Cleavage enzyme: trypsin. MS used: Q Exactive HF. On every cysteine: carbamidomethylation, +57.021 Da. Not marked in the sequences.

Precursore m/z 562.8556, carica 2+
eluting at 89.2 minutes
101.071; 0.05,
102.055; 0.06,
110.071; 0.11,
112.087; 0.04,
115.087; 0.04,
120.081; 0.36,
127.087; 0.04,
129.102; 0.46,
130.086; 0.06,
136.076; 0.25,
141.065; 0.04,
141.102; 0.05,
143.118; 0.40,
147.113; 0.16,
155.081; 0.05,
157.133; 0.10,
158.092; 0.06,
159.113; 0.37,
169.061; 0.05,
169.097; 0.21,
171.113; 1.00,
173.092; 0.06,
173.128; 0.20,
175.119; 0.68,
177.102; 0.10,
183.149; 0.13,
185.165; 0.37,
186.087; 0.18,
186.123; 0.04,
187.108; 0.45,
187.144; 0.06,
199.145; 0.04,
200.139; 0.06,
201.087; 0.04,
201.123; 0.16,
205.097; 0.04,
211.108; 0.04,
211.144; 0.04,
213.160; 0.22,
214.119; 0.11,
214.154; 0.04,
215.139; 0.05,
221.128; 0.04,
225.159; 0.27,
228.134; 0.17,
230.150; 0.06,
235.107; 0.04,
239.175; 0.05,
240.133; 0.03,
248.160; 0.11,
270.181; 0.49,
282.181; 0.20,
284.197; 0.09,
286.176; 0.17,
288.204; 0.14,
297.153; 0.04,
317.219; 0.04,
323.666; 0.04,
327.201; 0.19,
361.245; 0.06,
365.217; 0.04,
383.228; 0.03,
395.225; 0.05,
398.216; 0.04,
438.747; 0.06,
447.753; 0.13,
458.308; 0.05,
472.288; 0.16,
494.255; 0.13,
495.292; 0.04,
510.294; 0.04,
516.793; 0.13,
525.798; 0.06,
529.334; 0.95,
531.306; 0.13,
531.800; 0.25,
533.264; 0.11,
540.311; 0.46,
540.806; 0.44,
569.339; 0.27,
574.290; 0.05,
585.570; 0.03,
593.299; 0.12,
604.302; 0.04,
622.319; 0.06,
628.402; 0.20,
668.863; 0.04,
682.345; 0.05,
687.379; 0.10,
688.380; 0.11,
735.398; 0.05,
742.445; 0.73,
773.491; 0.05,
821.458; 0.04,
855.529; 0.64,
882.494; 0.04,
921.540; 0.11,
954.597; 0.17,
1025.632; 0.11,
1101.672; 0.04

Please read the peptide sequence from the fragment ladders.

From precursor m/z 562.8556 and charge 2+, the neutral mass comes to 1123.697 Da.

y-ion series, C-terminus onward, starting at 19.018 (water plus a proton):
y1 147.113: +128.095 = K
y2 248.160: +101.047 = T
y3 361.245: +113.085 = L/I
y5 529.334: +168.089 = a gap that could be A + P
y6 628.402: +99.068 = V
y7 742.445: +114.043 = N
y8 855.529: +113.084 = L/I
y9 954.597: +99.068 = V
y10 1025.632: +71.035 = A
MH+ - last y ion: 99.07 = V

The b series is read from the N-terminus and starts from a proton (1.007):
b2 171.113: +170.106 = a gap that could be A + V, or G + L/I
b3 270.181: +99.068 = V

Combined: VAVLNV[gap 168.089]LTK. These steps give only the mass of each gap. Mass does not tell L from I, so L stands for either.

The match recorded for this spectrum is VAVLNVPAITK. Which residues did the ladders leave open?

Gap 168.089 -> PA (168.090)
Its calculated mass is 1123.696 Da, and the precursor gives 1123.697.

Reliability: 0.99
Labelled peaks:
171.113,b2
529.334,y5
742.445,y7
855.529,y8
270.181,b3
129.102,y1-H2O
143.118,a2
282.181,PAI internal
628.402,y6
327.201,VLN internal
286.176,AIT internal
954.597,y9
147.113,y1
248.160,y2
1025.632,y10
284.197,AVL internal
130.086,y1-NH3
361.245,y3
230.150,y2-H2O
383.228,PAIT internal